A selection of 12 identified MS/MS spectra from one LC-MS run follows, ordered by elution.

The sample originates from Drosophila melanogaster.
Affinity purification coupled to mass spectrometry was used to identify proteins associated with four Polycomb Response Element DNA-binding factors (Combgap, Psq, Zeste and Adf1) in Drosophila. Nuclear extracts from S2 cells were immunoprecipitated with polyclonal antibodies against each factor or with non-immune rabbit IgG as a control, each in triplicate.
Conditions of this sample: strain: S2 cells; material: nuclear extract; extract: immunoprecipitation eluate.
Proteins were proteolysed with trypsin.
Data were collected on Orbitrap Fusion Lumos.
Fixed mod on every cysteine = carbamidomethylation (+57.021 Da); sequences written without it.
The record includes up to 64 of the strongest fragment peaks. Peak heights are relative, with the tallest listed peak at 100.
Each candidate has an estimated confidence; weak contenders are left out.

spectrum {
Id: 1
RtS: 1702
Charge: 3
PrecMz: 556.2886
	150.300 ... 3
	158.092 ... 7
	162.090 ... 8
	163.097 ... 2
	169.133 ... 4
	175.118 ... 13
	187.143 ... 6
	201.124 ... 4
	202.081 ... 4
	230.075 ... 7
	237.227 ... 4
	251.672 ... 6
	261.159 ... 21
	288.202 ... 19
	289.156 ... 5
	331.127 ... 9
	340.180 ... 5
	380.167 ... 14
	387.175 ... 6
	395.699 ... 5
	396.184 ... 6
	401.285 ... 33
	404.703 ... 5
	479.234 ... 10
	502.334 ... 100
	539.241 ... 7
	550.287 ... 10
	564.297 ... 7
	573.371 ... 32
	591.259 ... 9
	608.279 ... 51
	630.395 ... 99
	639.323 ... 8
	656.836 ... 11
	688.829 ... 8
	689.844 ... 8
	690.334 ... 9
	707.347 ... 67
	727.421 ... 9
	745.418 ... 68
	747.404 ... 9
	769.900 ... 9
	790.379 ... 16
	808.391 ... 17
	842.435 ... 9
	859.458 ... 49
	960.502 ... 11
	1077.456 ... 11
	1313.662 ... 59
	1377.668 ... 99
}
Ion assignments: 158.092 is a2, 175.118 is y1, 201.124 is int(VT), 202.081 is int(ND-CO), 230.075 is int(ND), 251.672 is y4++, 288.202 is y2, 380.167 is b4, 395.699 is b8-H2O++, 396.184 is b8-NH3++, 401.285 is y3, 404.703 is b8++, 479.234 is b5, 502.334 is y4, 539.241 is b11-NH3++, 550.287 is precursor-H2O+++, 573.371 is y5, 591.259 is b6-NH3, 608.279 is b6, 630.395 is y6, 690.334 is b14++, 707.347 is b7, 745.418 is y7, 790.379 is b8-H2O, 808.391 is b8, 842.435 is y8-NH3, 859.458 is y8, 960.502 is y9, 1077.456 is b11-NH3
Putative peptide: NAGHVEVTNDGATILR (confident, 99%)
Modified residues: none | Molecular formula: C69H115N23O25 | Precursor error: +0.3 ppm | Explained intensity: 70% | Protein: T-complex protein 1 subunit beta (CCT2, Q9W392) | Species: Drosophila melanogaster | Residues whose order the peaks leave open: N1-H4

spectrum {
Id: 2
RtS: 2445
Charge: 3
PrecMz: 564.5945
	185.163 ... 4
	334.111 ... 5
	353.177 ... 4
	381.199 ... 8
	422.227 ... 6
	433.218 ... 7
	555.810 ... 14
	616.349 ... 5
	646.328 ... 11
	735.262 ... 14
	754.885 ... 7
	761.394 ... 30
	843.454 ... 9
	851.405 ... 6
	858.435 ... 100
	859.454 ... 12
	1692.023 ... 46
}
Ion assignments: 334.111 is b3, 381.199 is y6++, 646.328 is y5-H2O, 735.262 is b7, 761.394 is y6, 858.435 is y7
Putative peptide: M[Oxidation]DATANDVPPEFNVR (probable, 90%)
Modified residues: oxidation on M1 | Molecular formula: C71H110N20O26S | Precursor error: -0.2 ppm | Explained intensity: 58% | Residues whose order the peaks leave open: M1-A3, T4-D7, P10-R15

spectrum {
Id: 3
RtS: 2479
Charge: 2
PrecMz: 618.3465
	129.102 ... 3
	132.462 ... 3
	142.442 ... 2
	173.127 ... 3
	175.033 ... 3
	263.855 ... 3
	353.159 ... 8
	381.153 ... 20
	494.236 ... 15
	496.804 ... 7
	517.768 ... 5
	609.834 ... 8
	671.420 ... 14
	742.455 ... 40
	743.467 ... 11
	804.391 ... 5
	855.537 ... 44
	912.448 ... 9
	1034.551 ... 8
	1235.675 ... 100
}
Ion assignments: 353.159 is a4, 381.153 is b4, 494.236 is b5, 496.804 is y9++, 609.834 is precursor-NH3++, 671.420 is y6, 742.455 is y7, 855.537 is y8
Putative peptide: DAGHIAGLNVLR (probable, 90%)
Modified residues: none | Molecular formula: C53H90N18O16 | Precursor error: +0.2 ppm | Explained intensity: 50% | Residues whose order the peaks leave open: D1-G3, G7-R12

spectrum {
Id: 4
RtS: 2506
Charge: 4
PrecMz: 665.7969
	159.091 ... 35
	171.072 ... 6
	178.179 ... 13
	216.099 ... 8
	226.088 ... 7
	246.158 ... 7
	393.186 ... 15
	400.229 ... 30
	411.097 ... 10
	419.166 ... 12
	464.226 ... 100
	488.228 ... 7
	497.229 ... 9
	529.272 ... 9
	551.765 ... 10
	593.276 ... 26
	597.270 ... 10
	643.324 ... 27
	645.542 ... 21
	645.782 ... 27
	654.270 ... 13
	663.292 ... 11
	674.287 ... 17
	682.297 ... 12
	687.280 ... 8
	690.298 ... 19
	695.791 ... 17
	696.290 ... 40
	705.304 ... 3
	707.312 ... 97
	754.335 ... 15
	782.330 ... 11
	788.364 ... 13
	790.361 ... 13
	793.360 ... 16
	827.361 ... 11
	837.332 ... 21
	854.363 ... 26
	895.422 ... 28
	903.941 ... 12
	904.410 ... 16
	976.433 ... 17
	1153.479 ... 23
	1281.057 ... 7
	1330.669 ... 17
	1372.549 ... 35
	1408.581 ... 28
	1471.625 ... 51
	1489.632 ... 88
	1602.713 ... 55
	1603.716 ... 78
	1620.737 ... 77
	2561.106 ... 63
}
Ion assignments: 159.091 is imm(W), 216.099 is b2, 246.158 is y2, 393.186 is y3, 400.229 is y4-CH4SO, 419.166 is y7-NH3++, 464.226 is y4, 529.272 is y5-CH4SO, 593.276 is y5, 654.270 is b10++, 690.298 is y16+++, 695.791 is b11-H2O++, 696.290 is b11-NH3++, 707.312 is y6, 754.335 is b12++, 837.332 is y7-NH3, 854.363 is y7, 976.433 is y8-CH4SO, 1153.479 is b9-NH3, 1408.581 is b11, 1489.632 is b12-H2O, 1602.713 is b13-H2O, 1603.716 is b13-NH3, 1620.737 is b13
Putative peptide: QSYVNHDYYHTVLWM[Oxidation]NEAM[Oxidation]AR (confident, 99%)
Modified residues: oxidation on M15 and oxidation on M19 | Molecular formula: C117H166N32O36S2 | Precursor error: +0.0 ppm | Explained intensity: 64% | Protein: procollagen-proline 4-dioxygenase (PH4alphaEFB, Q9VA69) | Species: Drosophila melanogaster | Residues whose order the peaks leave open: Q1-S2, Y3-N5, H6-H10, A20-R21

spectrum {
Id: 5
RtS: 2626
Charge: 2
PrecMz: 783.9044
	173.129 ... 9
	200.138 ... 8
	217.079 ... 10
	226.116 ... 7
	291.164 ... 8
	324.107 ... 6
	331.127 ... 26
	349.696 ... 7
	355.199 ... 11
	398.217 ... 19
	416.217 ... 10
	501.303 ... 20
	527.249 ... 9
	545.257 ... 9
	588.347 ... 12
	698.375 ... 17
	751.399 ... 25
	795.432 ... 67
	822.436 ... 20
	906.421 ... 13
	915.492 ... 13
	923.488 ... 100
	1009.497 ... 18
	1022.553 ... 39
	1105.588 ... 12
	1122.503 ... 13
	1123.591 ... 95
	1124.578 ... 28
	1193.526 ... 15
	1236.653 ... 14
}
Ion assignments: 217.079 is b2, 291.164 is y3, 331.127 is b3, 355.199 is int(SPLG), 501.303 is y5, 527.249 is b5-H2O, 545.257 is b5, 751.399 is y7, 822.436 is y8, 923.488 is y9, 1022.553 is y10, 1105.588 is y11-H2O, 1123.591 is y11
Putative peptide: SENITVTAYSPLGSK (confident, 99%)
Modified residues: none | Molecular formula: C68H111N17O25 | Precursor error: +0.3 ppm | Explained intensity: 58% | Protein: LD24679p (Ar5, Q9VHX4) | Species: Drosophila melanogaster | Residues whose order the peaks leave open: S1-E2, Y9-S10, P11-L12, G13-K15

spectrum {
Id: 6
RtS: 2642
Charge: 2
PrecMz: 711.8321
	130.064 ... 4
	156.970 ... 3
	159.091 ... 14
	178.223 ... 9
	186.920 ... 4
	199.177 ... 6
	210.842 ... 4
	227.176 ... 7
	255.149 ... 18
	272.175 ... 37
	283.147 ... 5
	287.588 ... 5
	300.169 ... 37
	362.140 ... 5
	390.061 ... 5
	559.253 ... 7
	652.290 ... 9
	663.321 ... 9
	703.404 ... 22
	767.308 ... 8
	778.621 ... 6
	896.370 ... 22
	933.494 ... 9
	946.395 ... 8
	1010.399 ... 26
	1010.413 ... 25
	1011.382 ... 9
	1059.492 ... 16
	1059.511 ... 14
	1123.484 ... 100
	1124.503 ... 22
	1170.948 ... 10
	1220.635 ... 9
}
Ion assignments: 159.091 is imm(W), 199.177 is int(LL-CO), 227.176 is int(LL), 272.175 is a2, 300.169 is b2, 652.290 is y6, 767.308 is y7, 896.370 is y8, 1010.413 is y9, 1059.492 is y10-CH4SO, 1123.484 is y10
Putative peptide: WLLNEDAM[Oxidation]ATDK (probable, 90%)
Modified residues: oxidation on M8 | Molecular formula: C61H95N15O22S | Precursor error: -0.0 ppm | Explained intensity: 57% | Protein: Probable transaldolase (Taldo, Q9W1G0) | Species: Drosophila melanogaster | Residues whose order the peaks leave open: W1-L2, A7-K12

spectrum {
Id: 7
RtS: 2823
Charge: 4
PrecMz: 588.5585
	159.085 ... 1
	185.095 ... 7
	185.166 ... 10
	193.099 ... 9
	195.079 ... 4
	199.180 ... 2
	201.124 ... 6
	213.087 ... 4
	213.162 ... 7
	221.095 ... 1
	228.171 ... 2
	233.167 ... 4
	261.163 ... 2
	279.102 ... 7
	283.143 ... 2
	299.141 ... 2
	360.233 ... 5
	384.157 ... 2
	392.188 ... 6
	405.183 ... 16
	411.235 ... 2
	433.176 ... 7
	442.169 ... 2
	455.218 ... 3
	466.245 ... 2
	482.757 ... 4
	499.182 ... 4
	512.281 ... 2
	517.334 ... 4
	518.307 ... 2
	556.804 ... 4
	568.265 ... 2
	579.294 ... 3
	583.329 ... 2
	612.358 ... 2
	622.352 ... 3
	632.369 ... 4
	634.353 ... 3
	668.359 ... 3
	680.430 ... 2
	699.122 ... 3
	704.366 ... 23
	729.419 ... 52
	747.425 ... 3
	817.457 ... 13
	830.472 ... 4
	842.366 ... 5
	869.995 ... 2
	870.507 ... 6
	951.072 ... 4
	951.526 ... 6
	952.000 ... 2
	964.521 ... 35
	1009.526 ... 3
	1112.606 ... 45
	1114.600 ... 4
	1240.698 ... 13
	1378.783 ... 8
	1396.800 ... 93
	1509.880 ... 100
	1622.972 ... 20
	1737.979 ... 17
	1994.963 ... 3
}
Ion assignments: 193.099 is int(GY-CO), 213.087 is b2-H2O, 221.095 is int(GY), 228.171 is int(VK), 279.102 is int(YD), 283.143 is int(PNA), 384.157 is int(GYY), 392.188 is int(YDI), 433.176 is b4-H2O, 455.218 is int(PDEL), 517.334 is y4, 556.804 is y10++, 632.369 is y5, 634.353 is y17+++, 729.419 is y6, 830.472 is y7, 842.366 is b7, 1112.606 is y10, 1240.698 is y11, 1378.783 is y13-H2O, 1396.800 is y13, 1509.880 is y14, 1622.972 is y15, 1737.979 is y16
Putative peptide: ETGYYDILGVKPNATPDELKK (confident, 99%)
Modified residues: none | Molecular formula: C106H167N25O35 | Precursor error: -0.3 ppm | Explained intensity: 67% | Protein: DnaJ-like-2, isoform A (Droj2, Q9VFV9) | Species: Drosophila melanogaster | Residues whose order the peaks leave open: E1-Y4, G9-V10, P12-A14, E18-K21

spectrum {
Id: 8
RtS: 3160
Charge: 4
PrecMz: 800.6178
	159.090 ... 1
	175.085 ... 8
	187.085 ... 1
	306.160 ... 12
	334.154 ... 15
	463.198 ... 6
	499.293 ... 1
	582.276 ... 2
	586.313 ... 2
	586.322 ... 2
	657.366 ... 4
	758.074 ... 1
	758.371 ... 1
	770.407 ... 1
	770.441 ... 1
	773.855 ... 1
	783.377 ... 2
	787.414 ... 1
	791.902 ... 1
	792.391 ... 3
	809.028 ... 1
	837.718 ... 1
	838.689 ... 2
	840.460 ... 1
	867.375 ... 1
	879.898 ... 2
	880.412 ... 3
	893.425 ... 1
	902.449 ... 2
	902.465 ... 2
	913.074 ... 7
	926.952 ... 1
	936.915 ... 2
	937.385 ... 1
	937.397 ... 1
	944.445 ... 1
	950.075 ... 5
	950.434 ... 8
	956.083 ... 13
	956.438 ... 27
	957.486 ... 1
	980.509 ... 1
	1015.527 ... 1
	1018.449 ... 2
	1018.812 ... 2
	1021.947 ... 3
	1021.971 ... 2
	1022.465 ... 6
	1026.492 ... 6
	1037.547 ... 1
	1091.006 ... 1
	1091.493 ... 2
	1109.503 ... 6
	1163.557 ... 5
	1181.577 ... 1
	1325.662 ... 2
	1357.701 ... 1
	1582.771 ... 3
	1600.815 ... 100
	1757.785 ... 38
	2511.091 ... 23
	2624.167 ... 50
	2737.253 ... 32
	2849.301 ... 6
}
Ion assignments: 159.090 is imm(W), 306.160 is a2, 334.154 is b2, 463.198 is b3, 582.276 is y10++, 773.855 is y13++, 936.915 is y16++, 1021.971 is y18++, 1026.492 is y9, 1163.557 is y10, 1757.785 is y15, 2511.091 is y22, 2624.167 is y23, 2737.253 is y24, 2849.301 is y25-NH3
Putative peptide: FWEIISDEHGIDPNGYYHGESALQHER (probable, 90%)
Modified residues: none | Molecular formula: C143H199N39O46 | Precursor error: -0.3 ppm | Explained intensity: 45% | Protein: Tubulin beta chain (betaTub97EF, Q9VAX7) | Species: Drosophila melanogaster | Residues whose order the peaks leave open: F1-W2, S6-H9, G10-I11, P13-N14, G15-Y17, G19-R27

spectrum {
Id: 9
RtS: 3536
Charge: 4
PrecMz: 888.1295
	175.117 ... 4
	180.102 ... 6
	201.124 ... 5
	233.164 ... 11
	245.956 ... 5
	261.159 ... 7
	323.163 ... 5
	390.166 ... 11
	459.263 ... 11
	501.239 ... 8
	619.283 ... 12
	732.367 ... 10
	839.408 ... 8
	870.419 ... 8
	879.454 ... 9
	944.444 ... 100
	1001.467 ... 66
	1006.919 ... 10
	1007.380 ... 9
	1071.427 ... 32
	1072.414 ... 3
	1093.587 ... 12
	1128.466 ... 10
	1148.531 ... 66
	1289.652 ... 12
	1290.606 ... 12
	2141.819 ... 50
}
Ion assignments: 201.124 is int(SL), 233.164 is a2, 261.159 is b2, 390.166 is int(PYE), 459.263 is y5, 501.239 is y10++, 619.283 is y6, 732.367 is y7, 944.444 is y9, 1001.467 is y10, 1006.919 is b17++, 1071.427 is b18++, 1148.531 is y11, 2141.819 is b18
Putative peptide: LFDCSLDQTDM[Oxidation]HGESPYEIM[Oxidation]FGPDICGPGTK (probable, 90%)
Modified residues: oxidation on M11 and oxidation on M20 | Molecular formula: C151H225N37O54S4 | Precursor error: +0.2 ppm | Explained intensity: 80% | Protein: Calreticulin (Calr, P29413) | Species: Drosophila melanogaster | Residues whose order the peaks leave open: L1-F2, D3-Y17, I19-M20, P23-D24, G27-K31

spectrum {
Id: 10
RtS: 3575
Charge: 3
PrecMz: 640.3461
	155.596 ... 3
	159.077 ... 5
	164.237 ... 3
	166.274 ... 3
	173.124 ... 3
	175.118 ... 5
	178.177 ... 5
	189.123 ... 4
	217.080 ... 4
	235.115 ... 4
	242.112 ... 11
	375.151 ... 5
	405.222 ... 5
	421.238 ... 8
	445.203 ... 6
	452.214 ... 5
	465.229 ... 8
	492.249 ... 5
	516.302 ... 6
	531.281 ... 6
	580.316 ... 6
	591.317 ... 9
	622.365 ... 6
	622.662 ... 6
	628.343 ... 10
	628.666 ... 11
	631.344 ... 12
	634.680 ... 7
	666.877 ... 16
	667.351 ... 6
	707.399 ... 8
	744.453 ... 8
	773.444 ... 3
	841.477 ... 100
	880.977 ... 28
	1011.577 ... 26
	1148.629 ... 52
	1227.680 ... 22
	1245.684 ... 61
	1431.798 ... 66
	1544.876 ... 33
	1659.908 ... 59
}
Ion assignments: 159.077 is b2, 175.118 is y1, 217.080 is int(TD), 242.112 is b3-H2O, 375.151 is b4, 405.222 is int(PHGI), 421.238 is y7++, 631.344 is y5, 634.680 is precursor-NH3+++, 666.877 is y12++, 707.399 is y13-H2O++, 841.477 is y7, 880.977 is y16++, 1011.577 is y9, 1148.629 is y10, 1227.680 is y11-H2O, 1245.684 is y11, 1431.798 is y13, 1544.876 is y14, 1659.908 is y15
Putative peptide: GTTDIVSPHGIPLDLLDR (confident, 99%)
Modified residues: none | Molecular formula: C84H139N23O28 | Precursor error: +0.2 ppm | Explained intensity: 81% | Protein: RuvB-like helicase 1 (pont, Q9VH07) | Species: Drosophila melanogaster | Residues whose order the peaks leave open: G1-T2, G10-I11, P12-L13, D14-D17

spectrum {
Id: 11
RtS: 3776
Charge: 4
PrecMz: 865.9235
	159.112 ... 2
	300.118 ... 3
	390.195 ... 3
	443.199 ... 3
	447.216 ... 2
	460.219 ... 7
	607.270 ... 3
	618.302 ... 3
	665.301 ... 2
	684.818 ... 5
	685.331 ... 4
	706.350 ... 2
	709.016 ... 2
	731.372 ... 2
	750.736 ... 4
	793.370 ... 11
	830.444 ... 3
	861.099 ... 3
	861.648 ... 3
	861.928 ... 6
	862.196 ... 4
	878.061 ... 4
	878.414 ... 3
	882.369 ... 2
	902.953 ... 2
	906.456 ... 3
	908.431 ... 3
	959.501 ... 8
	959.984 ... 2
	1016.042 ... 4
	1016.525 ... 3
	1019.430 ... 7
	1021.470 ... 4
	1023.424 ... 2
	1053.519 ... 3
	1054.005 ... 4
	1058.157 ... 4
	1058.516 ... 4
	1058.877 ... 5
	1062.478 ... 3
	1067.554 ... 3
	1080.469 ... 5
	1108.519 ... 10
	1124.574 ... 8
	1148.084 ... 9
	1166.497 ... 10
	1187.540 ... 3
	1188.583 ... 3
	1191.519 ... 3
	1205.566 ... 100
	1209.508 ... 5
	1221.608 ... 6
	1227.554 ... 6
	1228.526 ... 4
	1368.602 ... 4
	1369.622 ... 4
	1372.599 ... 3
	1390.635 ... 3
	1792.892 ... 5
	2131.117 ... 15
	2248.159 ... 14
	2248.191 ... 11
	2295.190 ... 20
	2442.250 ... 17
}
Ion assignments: 390.195 is y3, 618.302 is y5, 878.414 is b14++, 882.369 is b7, 902.953 is y15++, 959.501 is y8, 1016.042 is y17++, 1019.430 is b8, 1053.519 is b17-H2O++, 1054.005 is b17-NH3++, 1148.084 is y19++, 1166.497 is b9, 1221.608 is y20++, 2295.190 is y19, 2442.250 is y20
Putative peptide: CKDDVYTHFYTLIVRPDNTYEVLIDNEK (probable, 90%)
Modified residues: only the fixed ones | Molecular formula: C155H234N38O50S | Precursor error: -0.2 ppm | Explained intensity: 24% | Protein: Calreticulin (Calr, P29413) | Species: Drosophila melanogaster | Residues whose order the peaks leave open: C1-T7, Y10-T11, R15-Y20, E21-L23, I24-D25, N26-K28

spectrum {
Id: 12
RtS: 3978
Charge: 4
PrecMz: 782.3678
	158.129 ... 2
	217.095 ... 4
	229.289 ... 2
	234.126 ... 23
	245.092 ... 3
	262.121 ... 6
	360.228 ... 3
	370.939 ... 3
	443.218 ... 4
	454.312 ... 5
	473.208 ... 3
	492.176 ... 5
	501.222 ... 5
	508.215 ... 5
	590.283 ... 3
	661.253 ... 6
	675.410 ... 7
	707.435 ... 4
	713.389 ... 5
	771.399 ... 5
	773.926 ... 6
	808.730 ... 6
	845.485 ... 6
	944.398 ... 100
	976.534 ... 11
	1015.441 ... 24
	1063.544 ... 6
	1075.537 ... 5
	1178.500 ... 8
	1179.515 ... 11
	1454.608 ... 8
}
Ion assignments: 234.126 is a2, 245.092 is b2-NH3, 262.121 is b2, 443.218 is int(DDLV), 492.176 is b4, 501.222 is y4, 508.215 is y8++, 661.253 is y5, 771.399 is b14-H2O++, 944.398 is y7, 1015.441 is y8, 1178.500 is y9, 1454.608 is y11
Putative peptide: NFDDLVINNGKDTLIEFYAPWCGHCK (probable, 90%)
Modified residues: only the fixed ones | Molecular formula: C140H204N36O42S2 | Precursor error: +1.5 ppm | Explained intensity: 68% | Residues whose order the peaks leave open: N1-F2, L5-I15, E16-F17, P20-W21, G23-K26